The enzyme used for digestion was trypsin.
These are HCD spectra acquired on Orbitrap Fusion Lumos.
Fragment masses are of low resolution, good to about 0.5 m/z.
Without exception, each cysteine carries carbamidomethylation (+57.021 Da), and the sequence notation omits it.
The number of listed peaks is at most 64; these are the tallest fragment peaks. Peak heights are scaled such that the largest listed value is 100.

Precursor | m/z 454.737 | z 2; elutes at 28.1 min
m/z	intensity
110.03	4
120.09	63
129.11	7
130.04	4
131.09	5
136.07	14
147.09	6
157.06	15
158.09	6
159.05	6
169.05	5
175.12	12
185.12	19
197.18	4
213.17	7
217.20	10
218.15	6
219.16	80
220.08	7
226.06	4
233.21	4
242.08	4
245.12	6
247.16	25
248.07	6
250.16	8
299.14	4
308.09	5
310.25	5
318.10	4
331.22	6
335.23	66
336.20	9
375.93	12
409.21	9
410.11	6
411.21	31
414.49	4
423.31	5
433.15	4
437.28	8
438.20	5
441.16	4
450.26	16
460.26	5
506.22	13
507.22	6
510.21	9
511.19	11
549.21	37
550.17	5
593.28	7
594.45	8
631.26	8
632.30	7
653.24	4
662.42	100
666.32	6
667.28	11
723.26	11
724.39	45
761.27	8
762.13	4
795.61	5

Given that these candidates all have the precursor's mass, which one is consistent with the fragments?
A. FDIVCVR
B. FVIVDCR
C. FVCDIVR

B; FVIVDCR.

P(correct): 99%
Identified fragments: 175.12 -> y1 +R, 335.23 -> y2 +C, 450.26 -> y3 +D, 549.21 -> y4 +V, 662.42 -> y5 +I, 761.27 -> y6 +V, 247.16 -> b2 +FV, 157.06 -> y1-H2O, 318.10 -> y2-NH3, 433.15 -> y3-NH3, 219.16 -> a2, 550.17 -> y4 iso1, 762.13 -> y6 iso1